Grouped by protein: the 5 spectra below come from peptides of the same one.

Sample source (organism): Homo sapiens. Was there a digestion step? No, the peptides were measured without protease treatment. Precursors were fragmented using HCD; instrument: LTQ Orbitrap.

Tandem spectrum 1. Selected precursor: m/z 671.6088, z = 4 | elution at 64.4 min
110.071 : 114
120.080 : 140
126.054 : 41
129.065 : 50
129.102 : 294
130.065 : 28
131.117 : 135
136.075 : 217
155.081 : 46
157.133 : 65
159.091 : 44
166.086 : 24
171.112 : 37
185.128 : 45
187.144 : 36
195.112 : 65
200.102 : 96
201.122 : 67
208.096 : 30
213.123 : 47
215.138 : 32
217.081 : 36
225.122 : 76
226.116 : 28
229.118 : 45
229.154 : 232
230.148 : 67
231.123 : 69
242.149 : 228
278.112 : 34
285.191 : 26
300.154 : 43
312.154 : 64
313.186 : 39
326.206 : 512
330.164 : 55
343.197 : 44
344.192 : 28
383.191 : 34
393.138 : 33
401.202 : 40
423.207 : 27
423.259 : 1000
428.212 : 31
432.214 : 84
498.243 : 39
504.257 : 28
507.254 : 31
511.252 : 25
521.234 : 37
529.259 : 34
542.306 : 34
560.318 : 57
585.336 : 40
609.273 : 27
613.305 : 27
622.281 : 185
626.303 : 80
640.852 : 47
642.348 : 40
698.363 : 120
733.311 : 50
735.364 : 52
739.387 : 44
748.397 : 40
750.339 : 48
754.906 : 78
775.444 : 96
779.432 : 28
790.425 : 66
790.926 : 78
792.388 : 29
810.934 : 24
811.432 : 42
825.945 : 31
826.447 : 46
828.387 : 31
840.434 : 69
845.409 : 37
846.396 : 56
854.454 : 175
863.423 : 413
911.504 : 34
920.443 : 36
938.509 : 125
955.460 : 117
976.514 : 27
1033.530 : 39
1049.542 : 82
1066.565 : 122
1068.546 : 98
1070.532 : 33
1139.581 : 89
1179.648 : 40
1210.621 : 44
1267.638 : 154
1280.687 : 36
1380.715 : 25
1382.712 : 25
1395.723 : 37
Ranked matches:
- LQTKNYDIGAALDTIQYSKHPPPL 99%
Peaks accounted for:
H immonium	110.07
int(GA)	129.07
Y immonium	136.08
int(AL-CO)	157.13
int(IG)	171.11
int(AL)	185.13
int(TI-CO)	187.14
int(PP)	195.11
int(GAA)	200.10
int(DI-CO)	201.12
int(TI)	215.14
int(DT)	217.08
b2-NH3	225.12
int(DI)	229.12
y2	229.15
int(TK)	230.15
b2	242.15
int(NY)	278.11
int(ALD)	300.15
int(LDT-H2O)	312.15
int(IGAA)	313.19
y3	326.21
int(LDT)	330.16
b3	343.20
int(TKN)	344.19
int(NYD)	393.14
int(ALDT)	401.20
b7-H2O++	423.21
y4	423.26
b7++	432.21
int(TKNY)	507.25
int(KNYD)	521.23
y5	560.32
b5	585.34
y11++	640.85
y12++	698.36
b6	748.40
y13++	754.91
y7	775.44
y14++	790.43
y14++ isotope	790.93
y15++	825.95
y15++ isotope	826.45
b7-H2O	845.41
b7-NH3	846.40
y16++	854.45
b7	863.42
y8	938.51
b8	976.51
b9	1033.53
y9-NH3	1049.54
y9	1066.57
y10	1179.65
y11	1280.69
y12	1395.72

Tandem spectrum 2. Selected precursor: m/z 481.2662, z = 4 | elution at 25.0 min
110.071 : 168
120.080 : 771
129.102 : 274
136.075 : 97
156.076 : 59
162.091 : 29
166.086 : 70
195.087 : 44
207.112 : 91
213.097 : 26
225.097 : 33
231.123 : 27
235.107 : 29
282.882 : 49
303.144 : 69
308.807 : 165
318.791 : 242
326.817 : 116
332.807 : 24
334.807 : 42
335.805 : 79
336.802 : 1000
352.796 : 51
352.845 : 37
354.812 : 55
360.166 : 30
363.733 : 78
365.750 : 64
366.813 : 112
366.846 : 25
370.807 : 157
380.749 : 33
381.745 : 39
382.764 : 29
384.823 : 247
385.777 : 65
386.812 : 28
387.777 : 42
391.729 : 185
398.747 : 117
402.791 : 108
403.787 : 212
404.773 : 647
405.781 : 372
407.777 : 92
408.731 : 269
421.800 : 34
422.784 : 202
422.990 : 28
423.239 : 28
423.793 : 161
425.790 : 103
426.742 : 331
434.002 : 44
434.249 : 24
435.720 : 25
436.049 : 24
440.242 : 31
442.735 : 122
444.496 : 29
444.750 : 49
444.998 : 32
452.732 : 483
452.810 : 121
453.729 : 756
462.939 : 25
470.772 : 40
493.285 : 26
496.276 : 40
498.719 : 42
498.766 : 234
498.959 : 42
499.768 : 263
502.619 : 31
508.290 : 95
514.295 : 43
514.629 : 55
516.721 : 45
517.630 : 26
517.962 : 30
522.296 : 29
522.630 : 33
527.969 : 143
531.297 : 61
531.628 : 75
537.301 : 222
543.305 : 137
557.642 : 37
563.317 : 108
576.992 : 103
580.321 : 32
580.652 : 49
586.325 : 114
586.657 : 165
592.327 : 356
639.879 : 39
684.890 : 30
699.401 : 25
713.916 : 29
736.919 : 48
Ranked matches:
- FSHSRWLRKVKHGHF 98%
Peaks accounted for:
H immonium	110.07
F immonium	120.08
y1	166.09
a2	207.11
b2	235.11
y2	303.14
y3	360.17
y7++	426.74
y14++++	444.50
y14++++ isotope	444.75
y14++++ 2nd isotope	445.00
y12+++	517.63
y12+++ isotope	517.96
y13+++	563.32
b14+++	586.33
b14+++ isotope	586.66
y14+++	592.33

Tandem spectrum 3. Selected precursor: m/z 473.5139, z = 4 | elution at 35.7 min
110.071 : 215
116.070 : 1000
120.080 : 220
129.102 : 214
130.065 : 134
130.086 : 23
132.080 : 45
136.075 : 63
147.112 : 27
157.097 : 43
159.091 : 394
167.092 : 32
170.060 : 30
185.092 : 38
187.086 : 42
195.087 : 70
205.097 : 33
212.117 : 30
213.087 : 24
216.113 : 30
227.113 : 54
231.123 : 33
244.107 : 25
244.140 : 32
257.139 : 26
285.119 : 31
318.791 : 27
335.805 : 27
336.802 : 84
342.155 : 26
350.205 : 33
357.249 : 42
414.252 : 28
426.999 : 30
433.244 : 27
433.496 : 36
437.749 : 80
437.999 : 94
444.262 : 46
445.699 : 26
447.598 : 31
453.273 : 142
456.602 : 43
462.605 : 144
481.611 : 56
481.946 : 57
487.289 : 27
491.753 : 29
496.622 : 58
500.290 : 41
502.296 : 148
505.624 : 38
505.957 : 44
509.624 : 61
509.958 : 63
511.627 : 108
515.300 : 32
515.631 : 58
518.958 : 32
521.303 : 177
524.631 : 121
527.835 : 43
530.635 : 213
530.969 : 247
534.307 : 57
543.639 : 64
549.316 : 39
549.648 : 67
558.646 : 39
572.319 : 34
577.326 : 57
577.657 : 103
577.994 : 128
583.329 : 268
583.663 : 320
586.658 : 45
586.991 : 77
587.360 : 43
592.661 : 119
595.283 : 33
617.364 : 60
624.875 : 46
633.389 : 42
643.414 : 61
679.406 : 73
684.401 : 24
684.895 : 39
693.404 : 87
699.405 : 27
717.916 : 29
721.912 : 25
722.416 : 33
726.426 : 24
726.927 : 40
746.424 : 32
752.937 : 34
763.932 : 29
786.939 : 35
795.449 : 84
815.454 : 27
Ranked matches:
- SRWLRKVKHGHFGWP 99%
Peaks accounted for:
H immonium	110.07
y1	116.07
F immonium	120.08
W immonium	159.09
b2-NH3	227.11
b2	244.14
int(GHF)	342.16
b5++	350.21
b6++	414.25
b11+++	462.61
b12+++	511.63
b8++	527.84
b13+++	530.64
b13+++ isotope	530.97
b9-H2O++	587.36
b14+++	592.66
b10++	624.88
b11-H2O++	684.40
b11-NH3++	684.90
b11++	693.40
b5	699.41
b13-NH3++	786.94
b13++	795.45

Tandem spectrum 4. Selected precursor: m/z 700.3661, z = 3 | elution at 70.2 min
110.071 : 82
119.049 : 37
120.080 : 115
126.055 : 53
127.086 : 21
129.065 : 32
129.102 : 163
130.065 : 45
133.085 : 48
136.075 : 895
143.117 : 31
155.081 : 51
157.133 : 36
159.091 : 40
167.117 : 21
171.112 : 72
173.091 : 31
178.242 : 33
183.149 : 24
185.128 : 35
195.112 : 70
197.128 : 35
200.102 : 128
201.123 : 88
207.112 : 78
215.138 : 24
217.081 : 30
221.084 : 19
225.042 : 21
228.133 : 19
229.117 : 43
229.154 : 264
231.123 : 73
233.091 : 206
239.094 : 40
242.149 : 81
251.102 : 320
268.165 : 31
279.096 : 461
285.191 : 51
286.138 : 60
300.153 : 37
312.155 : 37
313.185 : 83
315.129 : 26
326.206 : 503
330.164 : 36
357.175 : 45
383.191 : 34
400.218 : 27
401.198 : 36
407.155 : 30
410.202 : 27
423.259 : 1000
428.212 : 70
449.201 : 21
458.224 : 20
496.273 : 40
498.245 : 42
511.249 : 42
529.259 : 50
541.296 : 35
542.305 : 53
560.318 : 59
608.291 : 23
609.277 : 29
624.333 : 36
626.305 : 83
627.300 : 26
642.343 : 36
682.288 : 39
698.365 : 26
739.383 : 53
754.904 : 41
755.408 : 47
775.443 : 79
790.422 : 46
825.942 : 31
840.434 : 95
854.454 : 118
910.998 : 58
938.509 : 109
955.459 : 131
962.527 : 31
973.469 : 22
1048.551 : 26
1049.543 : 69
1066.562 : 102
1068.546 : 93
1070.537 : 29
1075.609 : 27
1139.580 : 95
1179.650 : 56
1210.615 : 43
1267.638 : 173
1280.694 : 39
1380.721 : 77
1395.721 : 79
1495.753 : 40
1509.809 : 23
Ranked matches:
- YDIGAALDTIQYSKHPPPL 99%
Peaks accounted for:
H immonium	110.07
int(GA)	129.07
Y immonium	136.08
int(IG-CO)	143.12
int(AL-CO)	157.13
int(PP-CO)	167.12
int(IG)	171.11
int(AL)	185.13
int(PP)	195.11
int(TI-H2O)	197.13
int(GAA)	200.10
int(DI-CO)	201.12
int(TI)	215.14
int(DT)	217.08
int(DI)	229.12
y2	229.15
int(IQ)	242.15
a2	251.10
b2	279.10
int(DIG)	286.14
int(ALD)	300.15
int(LDT-H2O)	312.16
int(IGAA)	313.19
y3	326.21
int(LDT)	330.16
int(DIGA)	357.18
int(ALDT)	401.20
y4	423.26
b4	449.20
int(DTIQ)	458.22
y5	560.32
y12++	698.37
y13++	754.90
y13++ isotope	755.41
y7	775.44
y14++	790.42
y15++	825.94
y16++	854.45
y17++	911.00
y8	938.51
y9-H2O	1048.55
y9-NH3	1049.54
y9	1066.56
y10	1179.65
y11	1280.69
y12	1395.72

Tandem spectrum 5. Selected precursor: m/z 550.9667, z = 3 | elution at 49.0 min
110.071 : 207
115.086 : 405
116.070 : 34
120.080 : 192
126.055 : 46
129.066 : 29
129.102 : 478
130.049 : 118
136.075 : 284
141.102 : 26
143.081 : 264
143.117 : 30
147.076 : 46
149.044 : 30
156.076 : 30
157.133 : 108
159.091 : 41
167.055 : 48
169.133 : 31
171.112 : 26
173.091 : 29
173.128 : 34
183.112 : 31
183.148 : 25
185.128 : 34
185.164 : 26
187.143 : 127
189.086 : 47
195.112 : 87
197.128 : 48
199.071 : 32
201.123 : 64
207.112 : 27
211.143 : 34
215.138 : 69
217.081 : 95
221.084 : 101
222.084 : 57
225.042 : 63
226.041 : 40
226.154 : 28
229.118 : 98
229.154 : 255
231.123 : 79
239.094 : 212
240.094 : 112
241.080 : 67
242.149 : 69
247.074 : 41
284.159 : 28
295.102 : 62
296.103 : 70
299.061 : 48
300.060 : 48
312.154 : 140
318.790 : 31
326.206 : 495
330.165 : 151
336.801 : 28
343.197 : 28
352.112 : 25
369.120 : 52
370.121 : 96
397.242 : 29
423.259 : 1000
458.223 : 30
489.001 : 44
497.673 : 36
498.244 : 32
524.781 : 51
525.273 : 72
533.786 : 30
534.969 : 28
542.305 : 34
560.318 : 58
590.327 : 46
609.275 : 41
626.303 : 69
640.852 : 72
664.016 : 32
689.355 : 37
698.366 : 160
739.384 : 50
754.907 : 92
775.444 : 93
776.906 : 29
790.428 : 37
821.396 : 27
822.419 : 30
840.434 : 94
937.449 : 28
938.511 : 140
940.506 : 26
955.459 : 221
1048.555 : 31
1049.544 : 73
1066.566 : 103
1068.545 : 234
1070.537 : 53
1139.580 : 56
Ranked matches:
- AALDTIQYSKHPPPL 99%
Peaks accounted for:
H immonium	110.07
a2	115.09
Y immonium	136.08
b2	143.08
int(AL-CO)	157.13
int(AL)	185.13
int(TI-CO)	187.14
int(DT-CO)	189.09
int(PP)	195.11
int(TI-H2O)	197.13
int(DT-H2O)	199.07
int(LD-CO)	201.12
y2-H2O	211.14
int(TI)	215.14
int(DT)	217.08
int(LD)	229.12
y2	229.15
int(IQ)	242.15
int(LDT-H2O)	312.15
y3	326.21
int(LDT)	330.17
int(TIQ)	343.20
y4	423.26
int(DTIQ)	458.22
y9-H2O++	524.78
y9-NH3++	525.27
y9++	533.79
y5	560.32
y10++	590.33
y11++	640.85
y12-H2O++	689.36
y12++	698.37
y13++	754.91
y7	775.44
y14++	790.43
y8	938.51
y9-H2O	1048.56
y9-NH3	1049.54
y9	1066.57

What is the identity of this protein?
Sequestosome-1 (SQSTM1, Q13501).

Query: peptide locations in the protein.
FSHSRWLRKVKHGHF (179-193), SRWLRKVKHGHFGWP (182-196), LQTKNYDIGAALDTIQYSKHPPPL (417-440), YDIGAALDTIQYSKHPPPL (422-440), AALDTIQYSKHPPPL (426-440).

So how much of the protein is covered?
42 of 440 amino acid residues (10%).